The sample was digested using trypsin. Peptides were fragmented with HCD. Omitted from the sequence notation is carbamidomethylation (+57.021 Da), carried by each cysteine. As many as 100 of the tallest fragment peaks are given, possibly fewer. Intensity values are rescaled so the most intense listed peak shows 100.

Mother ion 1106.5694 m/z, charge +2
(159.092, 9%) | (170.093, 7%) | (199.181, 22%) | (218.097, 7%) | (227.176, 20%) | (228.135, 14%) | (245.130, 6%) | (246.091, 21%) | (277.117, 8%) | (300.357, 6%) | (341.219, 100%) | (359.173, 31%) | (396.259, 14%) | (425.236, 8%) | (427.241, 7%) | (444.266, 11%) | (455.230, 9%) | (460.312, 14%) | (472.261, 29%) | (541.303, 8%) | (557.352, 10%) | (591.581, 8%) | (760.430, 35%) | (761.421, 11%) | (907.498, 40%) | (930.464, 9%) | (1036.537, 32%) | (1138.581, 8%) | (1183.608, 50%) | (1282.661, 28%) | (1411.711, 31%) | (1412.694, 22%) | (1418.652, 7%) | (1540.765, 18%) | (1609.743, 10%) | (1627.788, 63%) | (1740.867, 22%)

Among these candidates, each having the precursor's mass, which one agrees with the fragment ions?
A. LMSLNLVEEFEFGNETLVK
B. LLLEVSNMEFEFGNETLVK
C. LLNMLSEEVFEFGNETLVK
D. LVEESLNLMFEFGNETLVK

C, LLNMLSEEVFEFGNETLVK. Matched b and y ions stand at 7 for A, 6 for B, 14 for C and 5 for D.

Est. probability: 0.99
Matched peaks:
a(2) 199.181
int NM-CO 218.097
b(2) 227.176
int LN 228.135
int ML 245.130
int NM 246.091
int FE 277.117
b(3) 341.219
int LNM 359.173
a(4) 444.266
b(4)-NH3 455.230
y(4) 460.312
b(4) 472.261
y(7) 760.430
y(8) 907.498
b(8) 930.464
y(9) 1036.537
y(10) 1183.608
y(11) 1282.661
y(12) 1411.711
y(13) 1540.765
y(14) 1627.788
y(15) 1740.867